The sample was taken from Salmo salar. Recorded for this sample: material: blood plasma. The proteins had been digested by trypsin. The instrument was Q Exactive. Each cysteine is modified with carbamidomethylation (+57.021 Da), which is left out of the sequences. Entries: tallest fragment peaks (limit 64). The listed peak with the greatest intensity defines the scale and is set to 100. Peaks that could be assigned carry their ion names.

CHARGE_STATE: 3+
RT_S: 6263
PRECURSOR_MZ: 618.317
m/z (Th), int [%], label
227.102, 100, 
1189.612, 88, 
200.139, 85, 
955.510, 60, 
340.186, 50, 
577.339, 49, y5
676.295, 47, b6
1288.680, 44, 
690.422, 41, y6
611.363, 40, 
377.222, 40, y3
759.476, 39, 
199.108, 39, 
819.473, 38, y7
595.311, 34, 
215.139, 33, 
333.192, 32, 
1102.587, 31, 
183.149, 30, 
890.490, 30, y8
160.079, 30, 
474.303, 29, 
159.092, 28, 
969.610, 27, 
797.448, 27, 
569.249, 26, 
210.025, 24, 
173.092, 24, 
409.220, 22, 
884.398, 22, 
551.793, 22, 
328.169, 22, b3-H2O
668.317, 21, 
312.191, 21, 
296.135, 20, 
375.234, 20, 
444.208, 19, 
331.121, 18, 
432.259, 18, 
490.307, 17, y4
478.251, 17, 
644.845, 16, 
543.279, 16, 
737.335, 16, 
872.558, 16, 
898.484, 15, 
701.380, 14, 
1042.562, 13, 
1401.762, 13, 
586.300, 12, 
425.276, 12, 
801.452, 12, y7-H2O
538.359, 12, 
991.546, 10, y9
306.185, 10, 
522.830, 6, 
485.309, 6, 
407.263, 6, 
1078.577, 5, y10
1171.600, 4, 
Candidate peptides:
1. MTINTDVSTAELSIMVK | 0.99
Mods: none; Elemental formula: C78H137N19O28S2; Calculated monoisotopic mass: 1851.9322 Da; Matched intensity: 19%; Precursor neutral mass: 1851.929 Da